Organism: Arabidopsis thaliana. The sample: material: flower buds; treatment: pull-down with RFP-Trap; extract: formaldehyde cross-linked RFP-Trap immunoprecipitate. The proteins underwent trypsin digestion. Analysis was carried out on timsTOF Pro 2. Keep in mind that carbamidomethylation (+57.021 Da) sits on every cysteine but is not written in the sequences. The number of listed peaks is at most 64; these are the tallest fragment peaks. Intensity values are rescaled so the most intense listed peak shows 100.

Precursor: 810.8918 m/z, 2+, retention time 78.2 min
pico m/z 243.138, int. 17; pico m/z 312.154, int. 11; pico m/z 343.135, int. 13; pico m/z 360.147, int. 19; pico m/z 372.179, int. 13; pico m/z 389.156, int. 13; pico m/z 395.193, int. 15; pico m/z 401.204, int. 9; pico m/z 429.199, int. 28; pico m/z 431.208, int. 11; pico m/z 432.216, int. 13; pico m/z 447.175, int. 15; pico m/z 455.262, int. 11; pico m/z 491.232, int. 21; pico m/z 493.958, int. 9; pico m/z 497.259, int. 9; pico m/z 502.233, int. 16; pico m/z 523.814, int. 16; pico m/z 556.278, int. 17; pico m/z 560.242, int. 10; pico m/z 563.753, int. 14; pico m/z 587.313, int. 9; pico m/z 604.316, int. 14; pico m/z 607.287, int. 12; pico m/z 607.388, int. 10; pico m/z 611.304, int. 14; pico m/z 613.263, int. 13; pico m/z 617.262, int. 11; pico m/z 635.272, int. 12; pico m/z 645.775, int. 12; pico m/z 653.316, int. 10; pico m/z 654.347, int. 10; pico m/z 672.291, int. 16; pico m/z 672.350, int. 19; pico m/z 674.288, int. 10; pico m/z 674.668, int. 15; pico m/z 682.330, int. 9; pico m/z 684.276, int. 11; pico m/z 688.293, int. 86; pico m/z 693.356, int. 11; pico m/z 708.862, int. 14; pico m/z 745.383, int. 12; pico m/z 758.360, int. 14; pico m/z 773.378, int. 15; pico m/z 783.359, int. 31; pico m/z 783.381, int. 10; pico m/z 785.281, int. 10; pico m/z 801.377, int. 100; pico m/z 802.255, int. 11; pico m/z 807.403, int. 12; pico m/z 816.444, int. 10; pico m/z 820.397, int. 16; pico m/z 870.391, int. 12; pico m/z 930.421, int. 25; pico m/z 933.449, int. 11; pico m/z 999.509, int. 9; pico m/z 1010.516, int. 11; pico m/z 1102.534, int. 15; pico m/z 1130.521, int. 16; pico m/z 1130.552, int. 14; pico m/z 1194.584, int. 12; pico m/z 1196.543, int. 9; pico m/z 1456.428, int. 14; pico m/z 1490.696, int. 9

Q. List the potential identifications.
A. ADLEMQIESLTEEL
Estimated confidence: very high

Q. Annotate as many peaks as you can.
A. 243.14: y2-18; 372.18: y3-18; 401.20: a4; 429.20: b4; 491.23: y4; 502.23: int. LEMQ; 560.24: b5; 604.32: y5; 688.29: b6; 783.38: b7-18; 801.38: b7; 820.40: y7; 930.42: b8; 1130.55: b10

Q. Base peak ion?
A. m/z 801.377 corresponds to b7, i.e. the first 7 residues (ADLEMQI), charge 1+.